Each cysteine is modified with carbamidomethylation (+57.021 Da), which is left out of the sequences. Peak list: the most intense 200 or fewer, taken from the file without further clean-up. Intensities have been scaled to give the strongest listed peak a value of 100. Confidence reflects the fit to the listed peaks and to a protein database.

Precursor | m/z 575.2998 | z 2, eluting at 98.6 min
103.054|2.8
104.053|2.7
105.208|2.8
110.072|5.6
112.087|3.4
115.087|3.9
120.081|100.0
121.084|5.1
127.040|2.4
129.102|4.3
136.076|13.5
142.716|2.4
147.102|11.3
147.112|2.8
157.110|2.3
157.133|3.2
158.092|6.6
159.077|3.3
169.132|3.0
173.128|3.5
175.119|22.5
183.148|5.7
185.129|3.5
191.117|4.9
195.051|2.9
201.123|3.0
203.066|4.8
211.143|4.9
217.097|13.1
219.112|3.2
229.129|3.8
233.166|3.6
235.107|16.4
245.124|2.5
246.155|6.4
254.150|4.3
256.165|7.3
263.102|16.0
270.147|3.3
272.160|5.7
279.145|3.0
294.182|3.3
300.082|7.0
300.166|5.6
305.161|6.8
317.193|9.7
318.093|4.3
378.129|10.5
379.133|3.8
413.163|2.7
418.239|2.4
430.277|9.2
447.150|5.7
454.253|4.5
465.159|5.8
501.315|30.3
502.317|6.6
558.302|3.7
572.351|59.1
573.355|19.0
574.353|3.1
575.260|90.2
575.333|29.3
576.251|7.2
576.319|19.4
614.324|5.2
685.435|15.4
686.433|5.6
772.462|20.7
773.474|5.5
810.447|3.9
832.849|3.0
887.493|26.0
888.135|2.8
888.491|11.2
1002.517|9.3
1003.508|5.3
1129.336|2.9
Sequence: FDDSLAALAAR
Estimated probability: 99%
Lower-ranked matches: none
Intensity explained: 61%
Cleavages seen: 10 of 10
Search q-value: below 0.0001
Protein's organism: Chlamydomonas reinhardtii
Assigned peaks: 175.119 = y1 | 246.155 = y2 | 317.193 = y3 | 430.277 = y4 | 501.315 = y5 | 572.351 = y6 | 685.435 = y7 | 772.462 = y8 | 887.493 = y9 | 1002.517 = y10 | 263.102 = b2 | 378.129 = b3 | 465.159 = b4 | 157.110 = y1-H2O | 158.092 = y1-NH3 | 229.129 = y2-NH3 | 300.166 = y3-NH3 | 447.150 = b4-H2O | 235.107 = a2 | 157.133 = internal-LA-CO | 173.128 = internal-SL-CO | 185.129 = internal-LA | 201.123 = internal-SL | 203.066 = internal-DS | 254.150 = internal-SLA-H2O | 256.165 = internal-LAA | 272.160 = internal-SLA | 300.082 = internal-DDS-H2O | 318.093 = internal-DDS | 112.087 = R-NH3 immonium | 120.081 = F immonium | 121.084 = F immonium 13C | 379.133 = b3 13C | 502.317 = y5 13C | 573.355 = y6 13C | 574.353 = y6 13C2 | 686.433 = y7 13C | 888.491 = y9 13C

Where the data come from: Sample source (organism): Chlamydomonas reinhardtii. Experimental condition: strain: 21gr (CC-1690, mt+); genotype: wild type; material: cilia. Peptides were produced with trypsin as the protease. Fragment spectra were generated by HCD and measured on Q Exactive HF.